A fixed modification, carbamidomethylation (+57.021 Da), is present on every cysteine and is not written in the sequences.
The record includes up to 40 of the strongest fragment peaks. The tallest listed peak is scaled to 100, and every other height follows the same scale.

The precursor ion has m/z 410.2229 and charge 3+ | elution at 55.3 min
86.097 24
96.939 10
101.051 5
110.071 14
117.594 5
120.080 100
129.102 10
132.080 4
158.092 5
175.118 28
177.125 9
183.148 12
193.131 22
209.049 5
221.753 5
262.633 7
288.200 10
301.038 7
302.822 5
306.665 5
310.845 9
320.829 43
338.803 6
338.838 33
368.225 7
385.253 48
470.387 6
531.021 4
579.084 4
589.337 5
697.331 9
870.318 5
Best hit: GGLHGAFGFPIR (probable, 90%)
Elemental formula: C58H85N17O13 | Theoretical neutral mass: 1227.6513 Da | Precursor error: -3.6 ppm | Share of listed intensity explained: 58% | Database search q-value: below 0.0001 | Protein match: histidine kinase (NITMOv2_4074, A0A0K2GHM6) | Residues: 588-599 | Species: Nitrospira moscoviensis | Neutral mass: 1227.647 Da | Stretches of unproven order: G1-F7
Ion assignments:
mz,ion
86.097,imm. L/I
110.071,imm. H
120.080,imm. F
158.092,y1-NH3
175.118,y1
193.131,y3(2+)
288.200,y2
368.225,y3-NH3
385.253,y3
589.337,y5
697.331,b8

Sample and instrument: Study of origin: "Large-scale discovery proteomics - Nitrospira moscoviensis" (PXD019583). Sampled organism(s): Nitrospira moscoviensis. Protease used: trypsin. MS instrument: Q Exactive.